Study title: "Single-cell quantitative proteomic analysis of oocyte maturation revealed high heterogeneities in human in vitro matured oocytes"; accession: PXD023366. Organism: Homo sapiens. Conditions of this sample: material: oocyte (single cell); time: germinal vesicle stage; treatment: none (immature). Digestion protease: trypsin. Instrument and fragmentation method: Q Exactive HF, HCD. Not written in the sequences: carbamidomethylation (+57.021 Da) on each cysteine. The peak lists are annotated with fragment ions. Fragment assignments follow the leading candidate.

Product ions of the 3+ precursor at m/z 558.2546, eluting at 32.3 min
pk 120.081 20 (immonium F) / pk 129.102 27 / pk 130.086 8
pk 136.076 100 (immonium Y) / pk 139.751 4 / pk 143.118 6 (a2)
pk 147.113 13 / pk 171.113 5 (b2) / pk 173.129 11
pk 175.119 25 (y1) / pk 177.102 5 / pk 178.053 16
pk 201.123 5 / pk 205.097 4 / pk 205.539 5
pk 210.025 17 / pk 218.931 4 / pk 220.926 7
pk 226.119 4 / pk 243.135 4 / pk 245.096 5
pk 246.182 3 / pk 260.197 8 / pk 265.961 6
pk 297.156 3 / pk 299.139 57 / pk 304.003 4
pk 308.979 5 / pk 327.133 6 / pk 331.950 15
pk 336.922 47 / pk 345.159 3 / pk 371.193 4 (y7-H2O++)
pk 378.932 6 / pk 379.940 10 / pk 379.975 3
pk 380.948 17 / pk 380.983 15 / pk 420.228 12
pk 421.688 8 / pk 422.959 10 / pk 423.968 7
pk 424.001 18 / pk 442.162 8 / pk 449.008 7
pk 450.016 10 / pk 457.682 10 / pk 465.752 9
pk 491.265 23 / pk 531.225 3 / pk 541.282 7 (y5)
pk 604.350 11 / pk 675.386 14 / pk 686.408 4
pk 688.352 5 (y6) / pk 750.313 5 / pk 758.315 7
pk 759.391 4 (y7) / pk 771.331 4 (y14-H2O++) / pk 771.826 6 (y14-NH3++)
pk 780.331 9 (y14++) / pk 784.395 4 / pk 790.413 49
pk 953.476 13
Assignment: LGDVYVNDAFGTAHR with a potassium ion in place of a proton (+37.956 Da) (unlocalised)
Reliability: 40%
Not ruled out: none in contention
Measured neutral mass: 1671.742 Da